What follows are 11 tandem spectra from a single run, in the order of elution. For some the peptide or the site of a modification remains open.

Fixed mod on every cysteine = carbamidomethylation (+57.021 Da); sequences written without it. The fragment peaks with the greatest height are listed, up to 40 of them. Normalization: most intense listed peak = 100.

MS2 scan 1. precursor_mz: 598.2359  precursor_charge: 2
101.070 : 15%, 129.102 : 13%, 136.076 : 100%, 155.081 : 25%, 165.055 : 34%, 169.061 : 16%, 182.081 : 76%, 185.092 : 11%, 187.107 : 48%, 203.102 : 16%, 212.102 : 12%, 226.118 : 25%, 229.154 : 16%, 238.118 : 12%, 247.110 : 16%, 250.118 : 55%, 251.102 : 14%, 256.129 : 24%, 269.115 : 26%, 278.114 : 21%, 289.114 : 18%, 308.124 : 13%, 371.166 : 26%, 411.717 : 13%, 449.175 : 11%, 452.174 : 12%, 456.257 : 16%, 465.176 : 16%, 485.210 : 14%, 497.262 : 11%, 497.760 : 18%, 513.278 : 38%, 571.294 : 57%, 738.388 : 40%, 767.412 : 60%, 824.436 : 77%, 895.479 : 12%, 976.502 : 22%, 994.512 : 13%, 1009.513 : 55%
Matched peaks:
* 136.076 = imm. Y
* 182.081 = y1
* 250.118 = a2
* 251.102 = y2-H2O
* 269.115 = y2
* 278.114 = b2
* 289.114 = internal-GSGS
* 308.124 = y3-H2O
* 449.175 = b5
* 452.174 = y5-H2O
First choice: NYGGGNYGSGSY
How sure: good, 90%
Lower-ranked matches: none
Modified residues: none
Protein match: Heterogeneous nuclear ribonucleoproteins A2/B1 (Hnrnpa2b1, O88569)
Order not shown by the fragments: N1-Y2, N6-G10

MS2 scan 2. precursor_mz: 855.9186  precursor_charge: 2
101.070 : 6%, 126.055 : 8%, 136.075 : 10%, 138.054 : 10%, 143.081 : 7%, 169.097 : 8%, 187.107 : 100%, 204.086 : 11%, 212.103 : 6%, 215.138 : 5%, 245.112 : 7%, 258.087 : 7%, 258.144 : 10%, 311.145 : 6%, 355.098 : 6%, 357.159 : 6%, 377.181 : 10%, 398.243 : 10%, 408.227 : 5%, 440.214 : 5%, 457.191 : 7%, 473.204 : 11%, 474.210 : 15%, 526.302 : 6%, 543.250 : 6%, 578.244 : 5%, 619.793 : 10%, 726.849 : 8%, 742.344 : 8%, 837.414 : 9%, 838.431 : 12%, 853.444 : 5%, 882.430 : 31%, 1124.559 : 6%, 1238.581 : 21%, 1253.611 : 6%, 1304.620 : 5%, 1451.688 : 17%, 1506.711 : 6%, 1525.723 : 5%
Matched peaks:
* 101.070 = imm. Q
* 143.081 = b2
* 169.097 = y2-H2O
* 187.107 = y2
* 258.144 = y3
* 1124.559 = b11
* 1506.711 = b16-H2O
First choice: AAEPGAKEELQANGSAPA
How sure: tentative, 60%
Lower-ranked matches: none

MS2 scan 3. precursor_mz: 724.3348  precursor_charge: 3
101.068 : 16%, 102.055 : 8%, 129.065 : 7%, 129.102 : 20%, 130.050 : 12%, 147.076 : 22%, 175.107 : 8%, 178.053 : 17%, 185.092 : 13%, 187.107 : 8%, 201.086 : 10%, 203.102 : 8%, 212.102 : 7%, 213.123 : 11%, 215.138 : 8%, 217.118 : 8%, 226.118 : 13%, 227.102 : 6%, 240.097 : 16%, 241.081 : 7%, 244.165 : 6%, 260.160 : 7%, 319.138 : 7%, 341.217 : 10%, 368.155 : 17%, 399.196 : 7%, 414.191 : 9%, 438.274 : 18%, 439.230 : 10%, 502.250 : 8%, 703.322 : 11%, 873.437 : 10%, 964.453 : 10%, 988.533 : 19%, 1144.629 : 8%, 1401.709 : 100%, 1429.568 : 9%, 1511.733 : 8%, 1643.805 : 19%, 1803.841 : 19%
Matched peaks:
* 129.102 = y1-H2O
* 212.102 = a2
* 226.118 = internal-QP
* 240.097 = b2
* 244.165 = y2
* 341.217 = y3
* 368.155 = b3
* 414.191 = internal-PCR
* 438.274 = y4
* 988.533 = y9
* 1144.629 = y10
* 1401.709 = y12
* 1643.805 = y14
* 1803.841 = y15
First choice: (pyro)-QQQCNQPCRPPPVCPPPK
How sure: firm, 99%
Lower-ranked matches: none
Modified residues: cyclisation to pyroglutamate on the N-terminus
Protein match: Small proline-rich protein 2A1 (Sprr2a1, Q9CQK8)
Order not shown by the fragments: Q1-Q2, N5-Q6, P7-C8, P10-C14, P17-K18

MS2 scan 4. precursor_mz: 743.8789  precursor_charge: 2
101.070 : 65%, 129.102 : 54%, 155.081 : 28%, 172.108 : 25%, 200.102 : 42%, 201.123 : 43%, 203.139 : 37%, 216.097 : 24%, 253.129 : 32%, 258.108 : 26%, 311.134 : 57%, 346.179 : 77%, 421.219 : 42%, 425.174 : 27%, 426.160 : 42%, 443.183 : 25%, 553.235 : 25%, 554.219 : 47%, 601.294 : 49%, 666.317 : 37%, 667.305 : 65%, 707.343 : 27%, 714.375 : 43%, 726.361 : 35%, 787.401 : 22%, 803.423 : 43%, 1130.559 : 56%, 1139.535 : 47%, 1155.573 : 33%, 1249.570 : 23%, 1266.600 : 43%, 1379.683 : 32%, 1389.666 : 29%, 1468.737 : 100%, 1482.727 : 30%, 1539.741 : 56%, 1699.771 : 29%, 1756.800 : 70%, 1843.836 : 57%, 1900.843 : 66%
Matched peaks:
* 101.070 = a1
* 172.108 = a2
* 200.102 = b2
* 203.139 = y2
* 311.134 = b3-NH3
* 425.174 = b4-H2O
* 426.160 = b4-NH3
* 443.183 = b4
* 553.235 = b5-H2O
* 554.219 = b5-NH3
* 666.317 = b6-H2O
* 667.305 = b6-NH3
* 803.423 = y7
* 1139.535 = b10-NH3
* 1266.600 = b11-H2O
* 1379.683 = b12-H2O
First choice: QAQDQIKSQEQLA
How sure: good, 90%
Lower-ranked matches: none
Modified residues: none
Protein match: Ezrin (Ezr, P26040)
Order not shown by the fragments: Q1-A2, Q3-D4, Q5-I6, K7-Q11, L12-A13

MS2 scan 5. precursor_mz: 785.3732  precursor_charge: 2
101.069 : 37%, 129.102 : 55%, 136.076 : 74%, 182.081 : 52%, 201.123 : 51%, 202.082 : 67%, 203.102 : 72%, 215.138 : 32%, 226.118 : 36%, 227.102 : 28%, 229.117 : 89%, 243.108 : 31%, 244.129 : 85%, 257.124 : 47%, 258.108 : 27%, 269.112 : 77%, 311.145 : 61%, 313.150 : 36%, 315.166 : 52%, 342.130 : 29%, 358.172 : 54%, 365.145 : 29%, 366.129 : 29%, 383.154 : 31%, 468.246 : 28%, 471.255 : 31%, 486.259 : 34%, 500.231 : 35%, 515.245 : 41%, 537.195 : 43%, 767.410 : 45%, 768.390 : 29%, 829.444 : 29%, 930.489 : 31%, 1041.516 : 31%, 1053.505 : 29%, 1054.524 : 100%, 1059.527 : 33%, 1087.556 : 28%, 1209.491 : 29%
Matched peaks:
* 136.076 = imm. Y
* 182.081 = y1
* 201.123 = a2
* 229.117 = b2
* 269.112 = y2
* 365.145 = y3-H2O
* 366.129 = y3-NH3
* 383.154 = y3
* 829.444 = b8
* 930.489 = b9
* 1041.516 = b10-H2O
* 1059.527 = b10
First choice: LDTSGKNLTEQNSY
How sure: firm, 99%
Lower-ranked matches: none
Modified residues: none
Protein match: Constitutive coactivator of PPAR-gamma-like protein 1 (FAM120A, Q6A0A9)
Order not shown by the fragments: L1-D2, T3-L8

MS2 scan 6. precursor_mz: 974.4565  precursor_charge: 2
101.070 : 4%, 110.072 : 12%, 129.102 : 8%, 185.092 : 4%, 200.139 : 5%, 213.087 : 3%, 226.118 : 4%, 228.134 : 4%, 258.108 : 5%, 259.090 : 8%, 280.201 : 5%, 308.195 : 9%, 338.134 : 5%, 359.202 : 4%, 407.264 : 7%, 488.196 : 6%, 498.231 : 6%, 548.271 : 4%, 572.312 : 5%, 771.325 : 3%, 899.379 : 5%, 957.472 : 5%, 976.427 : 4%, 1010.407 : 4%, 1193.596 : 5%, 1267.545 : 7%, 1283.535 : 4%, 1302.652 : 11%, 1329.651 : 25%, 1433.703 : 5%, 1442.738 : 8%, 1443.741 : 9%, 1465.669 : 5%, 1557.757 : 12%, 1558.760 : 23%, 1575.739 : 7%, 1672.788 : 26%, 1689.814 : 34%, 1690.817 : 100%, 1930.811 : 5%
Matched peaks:
* 101.070 = imm. Q
* 110.072 = imm. H
* 259.090 = b2
* 308.195 = internal-PPL
* 338.134 = b3-H2O
* 407.264 = internal-PPLV
* 498.231 = y4
* 548.271 = b5-H2O
* 771.325 = y7
* 899.379 = y9
* 1010.407 = y10-NH3
* 1575.739 = y15-NH3
* 1672.788 = y16-NH3
* 1689.814 = y16
First choice: EEPPLVQQQGAGSEHIDN
How sure: tentative, 60%
Lower-ranked matches: none

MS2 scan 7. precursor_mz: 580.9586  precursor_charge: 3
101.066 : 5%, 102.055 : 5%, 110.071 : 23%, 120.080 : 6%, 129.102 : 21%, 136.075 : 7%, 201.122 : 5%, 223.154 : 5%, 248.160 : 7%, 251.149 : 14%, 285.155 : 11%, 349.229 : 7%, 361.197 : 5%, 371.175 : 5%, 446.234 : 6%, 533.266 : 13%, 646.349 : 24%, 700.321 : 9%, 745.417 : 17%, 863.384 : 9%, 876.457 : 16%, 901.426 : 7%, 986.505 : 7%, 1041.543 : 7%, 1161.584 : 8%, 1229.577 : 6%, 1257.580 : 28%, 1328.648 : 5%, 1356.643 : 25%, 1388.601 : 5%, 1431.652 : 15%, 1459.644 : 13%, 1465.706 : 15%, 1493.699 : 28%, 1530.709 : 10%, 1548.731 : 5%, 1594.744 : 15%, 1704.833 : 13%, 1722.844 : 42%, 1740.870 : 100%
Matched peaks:
* 102.055 = imm. E
* 110.071 = imm. H
* 129.102 = y1-H2O
* 248.160 = y2
* 700.321 = b6
* 1041.543 = y9
* 1229.577 = a11
* 1257.580 = b11
* 1328.648 = a12
* 1356.643 = b12
* 1465.706 = a13
* 1493.699 = b13
* 1594.744 = b14
First choice: RETSPEQRGSEVHTK
How sure: good, 90%
Lower-ranked matches: none
Modified residues: none
Protein match: Desmin (Des, P31001)
Order not shown by the fragments: R1-E6, Q7-E11

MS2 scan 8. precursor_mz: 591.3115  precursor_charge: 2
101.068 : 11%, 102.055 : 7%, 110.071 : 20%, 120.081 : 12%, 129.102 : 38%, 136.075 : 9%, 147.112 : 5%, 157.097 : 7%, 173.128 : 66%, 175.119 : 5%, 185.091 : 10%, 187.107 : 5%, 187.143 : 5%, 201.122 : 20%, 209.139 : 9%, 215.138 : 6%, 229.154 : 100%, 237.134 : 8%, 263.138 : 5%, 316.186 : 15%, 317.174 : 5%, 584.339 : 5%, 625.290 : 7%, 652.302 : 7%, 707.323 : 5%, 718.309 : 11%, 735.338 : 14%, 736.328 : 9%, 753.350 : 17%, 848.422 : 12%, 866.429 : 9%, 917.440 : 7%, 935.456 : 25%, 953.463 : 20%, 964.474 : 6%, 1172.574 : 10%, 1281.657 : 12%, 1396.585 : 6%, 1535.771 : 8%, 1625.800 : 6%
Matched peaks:
* 102.055 = imm. E
* 110.071 = imm. H
* 157.097 = internal-SP-CO
* 173.128 = internal-LS-CO
* 185.091 = internal-SP
* 201.122 = internal-LS
* 229.154 = y2
* 316.186 = y3
* 735.338 = b8-H2O
* 753.350 = b8
* 848.422 = b9-H2O
* 866.429 = b9
* 935.456 = b10-H2O
* 953.463 = b10
First choice: TEGHGALSLSPL
How sure: good, 90%
Lower-ranked matches: none
Modified residues: none
Protein match: E3 ubiquitin-protein ligase RNF10 (Rnf10, Q3UIW5)
Order not shown by the fragments: T1-S8, P11-L12

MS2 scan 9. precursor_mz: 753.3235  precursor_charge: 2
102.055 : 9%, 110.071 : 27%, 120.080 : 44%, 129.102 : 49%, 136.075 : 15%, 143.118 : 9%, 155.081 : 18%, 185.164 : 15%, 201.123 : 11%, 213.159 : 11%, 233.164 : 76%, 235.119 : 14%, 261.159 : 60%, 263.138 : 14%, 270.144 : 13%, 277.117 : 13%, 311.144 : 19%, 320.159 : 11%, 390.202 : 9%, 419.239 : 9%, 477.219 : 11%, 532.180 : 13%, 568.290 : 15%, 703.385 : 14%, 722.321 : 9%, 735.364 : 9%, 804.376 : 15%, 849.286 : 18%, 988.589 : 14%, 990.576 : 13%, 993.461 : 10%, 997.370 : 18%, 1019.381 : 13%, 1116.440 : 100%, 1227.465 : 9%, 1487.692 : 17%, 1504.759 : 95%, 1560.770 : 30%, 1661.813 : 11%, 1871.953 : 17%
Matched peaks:
* 102.055 = y1-H2O
* 110.071 = imm. H
* 120.080 = imm. F
* 155.081 = internal-PG
* 233.164 = a2
* 261.159 = b2
* 277.117 = internal-FE
* 390.202 = b3
* 532.180 = y4
* 849.286 = y7
* 1019.381 = y9
* 1116.440 = y10
* 1227.465 = y11-H2O
First choice: IFEPGLGMEHCDT
How sure: good, 90%
Lower-ranked matches: none
Modified residues: only the fixed ones
Protein match: Calponin-1 (Cnn1, Q08091)
Order not shown by the fragments: I1-F2, G5-L6, G7-E9, H10-T13

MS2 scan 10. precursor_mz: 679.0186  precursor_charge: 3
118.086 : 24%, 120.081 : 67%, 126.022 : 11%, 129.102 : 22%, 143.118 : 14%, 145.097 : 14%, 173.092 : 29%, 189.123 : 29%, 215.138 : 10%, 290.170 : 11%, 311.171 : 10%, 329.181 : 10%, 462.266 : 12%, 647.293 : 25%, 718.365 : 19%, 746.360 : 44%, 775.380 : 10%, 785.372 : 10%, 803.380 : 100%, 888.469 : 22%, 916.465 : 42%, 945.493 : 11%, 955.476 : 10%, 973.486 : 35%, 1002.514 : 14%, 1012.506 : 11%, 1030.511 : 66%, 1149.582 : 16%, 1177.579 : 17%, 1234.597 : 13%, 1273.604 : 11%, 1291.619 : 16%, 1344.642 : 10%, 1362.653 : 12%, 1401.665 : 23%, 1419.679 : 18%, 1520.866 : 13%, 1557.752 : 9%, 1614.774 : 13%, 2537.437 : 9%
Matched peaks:
* 118.086 = y1
* 120.081 = imm. F
* 145.097 = internal-TA-CO
* 173.092 = internal-TA
* 189.123 = y2
* 215.138 = internal-IT
* 290.170 = y3
* 329.181 = internal-GGIT
* 647.293 = b7
* 718.365 = a8
* 746.360 = b8
* 785.372 = b9-H2O
* 803.380 = b9
* 888.469 = a10
* 916.465 = b10
* 945.493 = a11
* 955.476 = b11-H2O
* 973.486 = b11
* 1002.514 = a12
* 1012.506 = b12-H2O
* 1030.511 = b12
* 1149.582 = a13
* 1177.579 = b13
* 1234.597 = b14
* 1273.604 = b15-H2O
* 1291.619 = b15
* 1344.642 = b16-H2O
* 1362.653 = b16
* 1401.665 = b17-H2O
* 1419.679 = b17
* 1557.752 = b19-H2O
* 1614.774 = b20-H2O
First choice: RGSMGTGVGLGGFGGAGVGGITAV
How sure: firm, 99%
Lower-ranked matches: none
Modified residues: none
Protein match: Keratin, type II cytoskeletal 8 (Krt8, P11679)
Order not shown by the fragments: R1-G7, V18-I21

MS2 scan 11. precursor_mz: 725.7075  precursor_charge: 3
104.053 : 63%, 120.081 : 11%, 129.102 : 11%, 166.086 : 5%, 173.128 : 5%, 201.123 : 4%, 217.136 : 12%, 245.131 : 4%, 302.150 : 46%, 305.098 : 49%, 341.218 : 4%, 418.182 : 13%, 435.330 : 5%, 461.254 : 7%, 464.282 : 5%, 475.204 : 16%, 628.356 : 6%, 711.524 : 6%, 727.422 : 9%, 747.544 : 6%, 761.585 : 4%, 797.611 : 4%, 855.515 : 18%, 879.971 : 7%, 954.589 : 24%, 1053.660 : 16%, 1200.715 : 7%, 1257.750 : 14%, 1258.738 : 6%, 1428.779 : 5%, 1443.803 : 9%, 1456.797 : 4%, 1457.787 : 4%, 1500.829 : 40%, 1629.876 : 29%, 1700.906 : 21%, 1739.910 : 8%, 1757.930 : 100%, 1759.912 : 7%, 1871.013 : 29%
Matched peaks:
* 104.053 = imm. M
* 120.081 = imm. F
* 217.136 = internal-ML-CO
* 245.131 = internal-ML
* 302.150 = y2
* 305.098 = b2
* 418.182 = b3
* 475.204 = b4
* 628.356 = y5
* 727.422 = y6
* 855.515 = y7
* 954.589 = y8
* 1053.660 = y9
* 1200.715 = y10
* 1257.750 = y11
* 1443.803 = y13
* 1500.829 = y14
* 1629.876 = y15
* 1700.906 = y16
* 1739.910 = y17-H2O
* 1757.930 = y17
* 1871.013 = y18
First choice: (ac)-MMLGAEGGEGFVVKVRGLPW
How sure: firm, 99%
Lower-ranked matches: none
Modified residues: acetylation on the N-terminus
Protein match: Heterogeneous nuclear ribonucleoprotein H (Hnrnph1, O35737)
Order not shown by the fragments: M1-M2, G8-E9, R16-L18, P19-W20

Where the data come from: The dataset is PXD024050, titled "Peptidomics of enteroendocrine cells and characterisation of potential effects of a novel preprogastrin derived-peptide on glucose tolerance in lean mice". Species: Mus musculus. Peptidomics of mouse enteroendocrine cells (FACS-purified NeuroD1/YFP-positive cells), gastrointestinal tissue and primary intestinal culture supernatants to identify novel gut-derived peptides. Designs include regional comparison along the gut, basal versus forskolin/IBMX/glucose-stimulated secretion, and lean versus high fat diet-fed mice. Selected candidate peptides were then tested in vivo for effects on glucose tolerance. Enzyme field: none; sample not digested. Mass spectrometer used: Q Exactive.